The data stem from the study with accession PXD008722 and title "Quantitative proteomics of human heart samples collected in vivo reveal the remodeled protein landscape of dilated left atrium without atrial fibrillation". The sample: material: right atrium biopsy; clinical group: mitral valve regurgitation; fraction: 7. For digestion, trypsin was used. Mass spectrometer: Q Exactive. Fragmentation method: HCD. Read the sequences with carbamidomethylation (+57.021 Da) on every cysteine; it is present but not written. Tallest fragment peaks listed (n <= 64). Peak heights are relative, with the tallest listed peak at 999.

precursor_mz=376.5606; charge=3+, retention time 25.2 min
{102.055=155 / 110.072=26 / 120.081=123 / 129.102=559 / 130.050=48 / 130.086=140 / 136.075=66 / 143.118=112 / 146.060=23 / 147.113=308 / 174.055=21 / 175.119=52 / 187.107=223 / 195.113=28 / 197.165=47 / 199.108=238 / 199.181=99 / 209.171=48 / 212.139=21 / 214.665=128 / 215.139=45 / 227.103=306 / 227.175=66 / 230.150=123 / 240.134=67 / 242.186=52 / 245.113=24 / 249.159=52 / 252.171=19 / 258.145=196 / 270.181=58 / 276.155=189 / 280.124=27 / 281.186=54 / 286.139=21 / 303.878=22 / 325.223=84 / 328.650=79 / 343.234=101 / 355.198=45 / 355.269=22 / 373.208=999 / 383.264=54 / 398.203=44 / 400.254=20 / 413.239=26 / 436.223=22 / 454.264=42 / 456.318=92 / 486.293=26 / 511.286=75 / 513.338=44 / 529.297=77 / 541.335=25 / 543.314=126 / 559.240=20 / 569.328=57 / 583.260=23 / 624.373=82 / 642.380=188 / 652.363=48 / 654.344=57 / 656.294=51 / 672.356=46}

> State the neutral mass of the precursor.
Mass (neutral) 1126.660 Da, computed as (m/z − 1.00728) × 3.

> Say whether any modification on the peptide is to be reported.
No, none.

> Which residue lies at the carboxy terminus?
Lysine, written K.

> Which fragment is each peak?
147.113 is y1, 276.155 is y2, 373.208 is y3, 187.107 is y3++, 486.293 is y4, 543.314 is y5, 672.356 is y6, 230.150 is b2, 343.234 is b3, 456.318 is b4, 642.380 is b6, 129.102 is y1-H2O, 130.086 is y1-NH3, 258.145 is y2-H2O, 355.198 is y3-H2O, 654.344 is y6-H2O, 212.139 is b2-H2O, 325.223 is b3-H2O, 624.373 is b6-H2O, 199.108 is int(PE-CO), 199.181 is int(LI-CO), 227.103 is int(PE), 227.175 is int(LI), 242.186 is int(KL), 355.269 is int(KLI), 413.239 is int(LIEG), 102.055 is immonium E

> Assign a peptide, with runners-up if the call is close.
TKLIEGLPEK
ID confidence: almost certain, 99%

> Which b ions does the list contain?
b2, b3, b4 and b6.

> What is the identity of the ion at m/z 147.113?
The peak at m/z 147.113 comes from y1, that is, the last residue (K), charge 1+.

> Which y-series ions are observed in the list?
y1, y2, y3, y4, y5 and y6.

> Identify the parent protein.
Large ribosomal subunit protein mL37 (MRPL37, Q9BZE1), residues 126 to 135.